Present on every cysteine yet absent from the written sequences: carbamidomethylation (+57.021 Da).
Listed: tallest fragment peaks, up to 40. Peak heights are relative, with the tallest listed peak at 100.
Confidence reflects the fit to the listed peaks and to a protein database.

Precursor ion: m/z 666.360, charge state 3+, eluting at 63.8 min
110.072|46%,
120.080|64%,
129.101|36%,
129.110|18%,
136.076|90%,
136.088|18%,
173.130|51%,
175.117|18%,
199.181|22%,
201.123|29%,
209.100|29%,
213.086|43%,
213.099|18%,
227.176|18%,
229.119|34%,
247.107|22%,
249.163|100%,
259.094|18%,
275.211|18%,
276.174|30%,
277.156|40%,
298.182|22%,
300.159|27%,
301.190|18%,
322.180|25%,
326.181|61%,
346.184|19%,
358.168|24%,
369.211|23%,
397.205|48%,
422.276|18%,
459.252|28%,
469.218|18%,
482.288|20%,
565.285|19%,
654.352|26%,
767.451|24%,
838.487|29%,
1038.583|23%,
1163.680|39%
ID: LYVTVEEPDLAITMFKK (0.90)
Elemental formula: C93H149N19O27S | Monoisotopic mass: 1996.0591 Da | From protein: Intraflagellar transport protein 172 homolog (Ift172, Q6VH22) | Protein positions: 993-1009 | Taxon: Mus musculus | Observed mass: 1996.058 Da | Stretches of unproven order: L1-Y2, V3-L10, T13-M14
Fragment assignments:
- Imm-F, 120.080
- Imm-Y, 136.076
- a2, 249.163
- y2, 275.211
- b2, 277.156
- y3, 422.276
- b4-H2O, 459.252
- y5, 654.352
- y6, 767.451
- y7, 838.487

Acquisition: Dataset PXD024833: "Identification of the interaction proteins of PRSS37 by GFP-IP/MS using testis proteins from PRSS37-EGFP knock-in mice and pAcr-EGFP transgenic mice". The sample was sourced from Mus musculus. Experimental condition: material: testis; genotype: PRSS37-EGFP knock-in heterozygous; extract: anti-GFP immunoprecipitation. Enzymatic digestion was performed using trypsin. Which instrument? TripleTOF 5600.